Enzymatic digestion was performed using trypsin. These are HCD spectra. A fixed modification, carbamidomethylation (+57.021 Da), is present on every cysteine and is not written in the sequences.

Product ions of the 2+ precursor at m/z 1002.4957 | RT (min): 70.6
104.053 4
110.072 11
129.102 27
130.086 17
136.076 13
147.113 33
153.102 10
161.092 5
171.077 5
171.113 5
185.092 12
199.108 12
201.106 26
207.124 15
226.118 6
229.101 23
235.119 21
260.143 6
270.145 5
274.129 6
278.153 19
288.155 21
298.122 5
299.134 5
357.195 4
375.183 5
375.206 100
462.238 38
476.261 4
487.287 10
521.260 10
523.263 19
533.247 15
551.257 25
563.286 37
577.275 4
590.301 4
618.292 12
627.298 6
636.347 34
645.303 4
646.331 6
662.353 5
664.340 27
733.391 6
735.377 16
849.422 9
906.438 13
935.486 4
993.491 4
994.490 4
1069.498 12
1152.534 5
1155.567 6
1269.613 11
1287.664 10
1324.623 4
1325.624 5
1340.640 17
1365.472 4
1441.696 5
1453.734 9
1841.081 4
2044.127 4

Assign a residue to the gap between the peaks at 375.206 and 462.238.
A residue mass of 87.032, that of serine (S), matches the observed gap of 87.032.

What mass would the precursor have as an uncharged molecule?
First m/z − 1.00728, then × 2: 2002.977 Da.

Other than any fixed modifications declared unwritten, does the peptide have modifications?
No, none.

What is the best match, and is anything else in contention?
ASTGPHLANGYTTAVTSPMK (0.99)

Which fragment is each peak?
104.053 [M immonium] | 110.072 [H immonium] | 129.102 [y1-H2O] | 130.086 [y1-NH3] | 136.076 [Y immonium] | 147.113 [y1] | 171.113 [int(AV)] | 185.092 [int(SP)] | 201.106 [int(PM-CO)] | 207.124 [int(PH-CO)] | 229.101 [int(PM)] | 235.119 [int(PH)] | 260.143 [y2-H2O] | 270.145 [int(VTS-H2O)] | 278.153 [y2] | 288.155 [int(VTS)] | 299.134 [b4-H2O] | 357.195 [y3-H2O] | 375.206 [y3] | 462.238 [y4] | 523.263 [a6] | 533.247 [b6-H2O] | 551.257 [b6] | 563.286 [y5] | 590.301 [int(PHLANG)] | 627.298 [b13-H2O 2+] | 636.347 [a7] | 646.331 [b7-H2O] | 662.353 [y6] | 664.340 [b7] | 733.391 [y7] | 735.377 [b8] | 849.422 [b9] | 906.438 [b10] | 935.486 [y9] | 993.491 [parent-H2O 2+] | 1069.498 [b11] | 1152.534 [b12-H2O] | 1155.567 [y11] | 1269.613 [y12] | 1324.623 [b14-H2O] | 1325.624 [b14-H2O isotope] | 1340.640 [y13] | 1441.696 [b15] | 1453.734 [y14]

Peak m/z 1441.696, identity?
The identity of the m/z 1441.696 peak is b15: the first 15 residues (ASTGPHLANGYTTAV), charge 1+.

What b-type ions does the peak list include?
b6, b7, b8, b9, b10, b11 and b15.

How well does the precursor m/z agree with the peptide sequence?
m/z calculated: 1002.4964. Resulting error: -0.7 ppm.